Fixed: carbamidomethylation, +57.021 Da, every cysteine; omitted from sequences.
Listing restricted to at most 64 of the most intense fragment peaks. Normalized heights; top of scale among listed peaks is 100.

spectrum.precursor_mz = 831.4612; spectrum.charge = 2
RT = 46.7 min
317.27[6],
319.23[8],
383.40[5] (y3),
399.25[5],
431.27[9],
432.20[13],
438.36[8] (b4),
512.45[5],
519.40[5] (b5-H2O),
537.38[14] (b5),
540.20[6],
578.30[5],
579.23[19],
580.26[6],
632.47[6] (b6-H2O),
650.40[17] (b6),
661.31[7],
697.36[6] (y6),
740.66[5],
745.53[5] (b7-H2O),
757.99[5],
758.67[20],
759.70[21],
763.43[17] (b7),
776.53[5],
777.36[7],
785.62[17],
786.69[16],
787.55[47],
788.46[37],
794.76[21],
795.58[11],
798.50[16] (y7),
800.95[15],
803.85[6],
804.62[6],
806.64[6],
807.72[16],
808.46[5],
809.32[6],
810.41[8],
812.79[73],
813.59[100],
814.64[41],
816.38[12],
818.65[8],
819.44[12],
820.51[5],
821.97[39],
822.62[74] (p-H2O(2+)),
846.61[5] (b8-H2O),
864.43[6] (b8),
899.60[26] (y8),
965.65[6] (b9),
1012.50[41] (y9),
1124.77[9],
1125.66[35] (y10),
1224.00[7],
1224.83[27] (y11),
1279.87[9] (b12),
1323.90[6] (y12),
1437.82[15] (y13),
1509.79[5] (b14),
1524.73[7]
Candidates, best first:
#1 HSNVVILTTSNITEK(+6.02): very high, 99%
Theoretical neutral mass: 1660.9091 Da
Precursor mass error: -0.8 ppm
Protein match: Pachytene checkpoint protein 2 homolog (Trip13, Q3UA06)
Protein's organism: Mus musculus
Measured neutral mass: 1660.908 Da
Residues the ladder does not order: H1-S2, S10-I12, T13-E14

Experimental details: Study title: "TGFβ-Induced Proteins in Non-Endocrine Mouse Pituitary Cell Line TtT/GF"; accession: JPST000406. The sample was prepared from Mus musculus. Sample details: strain: TtT/GF; material: cultured cells; silac mix: vehicle (light) and SB431542 TGFβ receptor I inhibitor (heavy); fraction: fraction 12. Enzyme: trypsin. Data acquired on LTQ Orbitrap. MS2 resolution: low (0.5 m/z tolerance).